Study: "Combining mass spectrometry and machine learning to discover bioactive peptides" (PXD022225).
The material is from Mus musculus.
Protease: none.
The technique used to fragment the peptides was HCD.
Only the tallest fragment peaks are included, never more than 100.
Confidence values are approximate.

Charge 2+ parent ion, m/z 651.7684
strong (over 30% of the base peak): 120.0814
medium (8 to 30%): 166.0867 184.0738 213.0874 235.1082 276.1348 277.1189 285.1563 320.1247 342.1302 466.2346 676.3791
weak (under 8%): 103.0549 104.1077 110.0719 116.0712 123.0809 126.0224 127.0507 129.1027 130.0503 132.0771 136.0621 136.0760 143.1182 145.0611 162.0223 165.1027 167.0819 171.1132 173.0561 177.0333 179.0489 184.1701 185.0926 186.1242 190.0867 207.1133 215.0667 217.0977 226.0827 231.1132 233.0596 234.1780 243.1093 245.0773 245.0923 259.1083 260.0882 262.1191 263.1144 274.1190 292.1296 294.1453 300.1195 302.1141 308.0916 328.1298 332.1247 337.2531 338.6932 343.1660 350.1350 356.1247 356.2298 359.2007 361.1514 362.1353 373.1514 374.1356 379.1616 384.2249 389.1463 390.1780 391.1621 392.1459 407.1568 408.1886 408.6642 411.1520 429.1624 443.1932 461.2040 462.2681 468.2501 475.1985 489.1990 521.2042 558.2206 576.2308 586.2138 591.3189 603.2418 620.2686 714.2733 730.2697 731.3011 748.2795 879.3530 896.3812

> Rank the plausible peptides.
GDFSPDEFNQF
Probability correct: 0.99

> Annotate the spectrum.
- 120.0814: Imm-F
- 145.0611: a2
- 166.0867: y1
- 173.0561: b2
- 276.1348: y2-H2O
- 277.1189: y2-NH3
- 292.1296: a3
- 294.1453: y2
- 300.1195: internal-SPD
- 302.1141: b3-H2O
- 320.1247: b3
- 332.1247: internal-DFS-H2O
- 342.1302: internal-PDE
- 350.1350: internal-DFS
- 374.1356: internal-DEF-H2O
- 379.1616: a4
- 389.1463: b4-H2O
- 390.1780: y3-H2O
- 391.1621: y3-NH3
- 392.1459: internal-DEF
- 407.1568: b4
- 408.1886: y3
- 429.1624: internal-SPDE
- 489.1990: internal-PDEF
- 603.2418: internal-PDEFN
- 730.2697: b7-H2O
- 731.3011: internal-PDEFNQ
- 748.2795: b7
- 879.3530: y7-NH3
- 896.3812: y7

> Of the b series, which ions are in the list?
b2, b3, b4 and b7.

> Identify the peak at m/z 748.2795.
It is b7 at m/z 748.2795: the first 7 residues (GDFSPDE), charge 1+.

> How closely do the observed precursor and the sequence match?
The m/z calculates to 651.7673, so the error is +1.7 ppm.